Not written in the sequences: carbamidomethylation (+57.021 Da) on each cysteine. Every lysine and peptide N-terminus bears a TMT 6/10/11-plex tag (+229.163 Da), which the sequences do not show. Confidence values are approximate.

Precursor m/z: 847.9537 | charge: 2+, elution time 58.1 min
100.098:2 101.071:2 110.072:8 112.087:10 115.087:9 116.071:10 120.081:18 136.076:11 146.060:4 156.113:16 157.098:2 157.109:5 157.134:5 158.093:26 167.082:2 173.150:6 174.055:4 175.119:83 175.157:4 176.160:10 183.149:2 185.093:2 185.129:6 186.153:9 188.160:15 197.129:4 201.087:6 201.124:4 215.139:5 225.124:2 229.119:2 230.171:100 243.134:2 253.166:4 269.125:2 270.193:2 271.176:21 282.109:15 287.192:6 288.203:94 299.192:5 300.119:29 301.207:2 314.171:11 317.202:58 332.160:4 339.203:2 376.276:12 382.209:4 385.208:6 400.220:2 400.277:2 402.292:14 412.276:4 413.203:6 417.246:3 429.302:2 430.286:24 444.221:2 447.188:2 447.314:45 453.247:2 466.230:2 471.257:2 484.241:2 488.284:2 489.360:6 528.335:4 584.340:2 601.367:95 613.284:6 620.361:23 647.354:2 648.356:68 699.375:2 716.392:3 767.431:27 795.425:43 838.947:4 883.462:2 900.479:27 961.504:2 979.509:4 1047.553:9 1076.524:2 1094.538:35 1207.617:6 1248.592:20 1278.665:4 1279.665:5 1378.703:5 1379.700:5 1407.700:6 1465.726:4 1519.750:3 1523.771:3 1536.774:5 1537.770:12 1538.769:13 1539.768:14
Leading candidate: SLW[Dioxidation]FPSDLAELR
Confidence: 90%
Modifications: dioxidation on W3
Chemical formula: C75[13C]4H120N17[15N]O23
Calculated mass: 1693.8878 Da
Mass error: +3.0 ppm
Share of listed intensity explained: 78%
Fragment assignments: 112.087 = immonium R-NH3 | 120.081 = immonium F | 157.098 = internal PS-CO | 157.109 = y1-H2O | 157.134 = internal LA-CO | 158.093 = y1-NH3 | 167.082 = internal PS-H2O | 175.119 = y1 | 185.093 = internal PS | 185.129 = internal LA | 201.087 = internal AE | 201.124 = internal DL-CO | 215.139 = internal EL-CO | 225.124 = internal EL-H2O | 229.119 = internal DL | 230.171 = intact tag | 243.134 = internal EL | 270.193 = y2-H2O | 271.176 = y2-NH3 | 282.109 = internal PSD-H2O | 288.203 = y2 | 300.119 = internal PSD | 314.171 = internal LAE | 317.202 = b1 | 332.160 = internal LW[Dioxidation] | 400.220 = y3-NH3 | 402.292 = a2 | 412.276 = b2-H2O | 413.203 = internal PSDL | 417.246 = y3 | 430.286 = b2 | 447.188 = internal FPSD | 471.257 = y4-NH3 | 484.241 = internal PSDLA | 488.284 = y4 | 584.340 = y5-NH3 | 601.367 = y5 | 613.284 = internal PSDLAE | 620.361 = a3 | 648.356 = b3 | 699.375 = y6-NH3 | 716.392 = y6 | 767.431 = a4 | 795.425 = b4 | 838.947 = prec-H2O^2 | 900.479 = y8 | 961.504 = b6-H2O | 979.509 = b6 | 1047.553 = y9 | 1076.524 = b7-H2O | 1094.538 = b7 | 1207.617 = b8 | 1248.592 = y10-NH3 | 1278.665 = b9 | 1279.665 = b9 13C | 1378.703 = y11 | 1379.700 = a10 | 1407.700 = b10

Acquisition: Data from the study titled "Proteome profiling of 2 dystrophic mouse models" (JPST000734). This sample is of Mus musculus origin. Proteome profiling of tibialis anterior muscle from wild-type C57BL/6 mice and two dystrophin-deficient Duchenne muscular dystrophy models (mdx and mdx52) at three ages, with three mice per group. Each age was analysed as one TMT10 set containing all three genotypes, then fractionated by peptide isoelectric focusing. The digesting enzyme was trypsin. Run on Q Exactive, fragmented with HCD.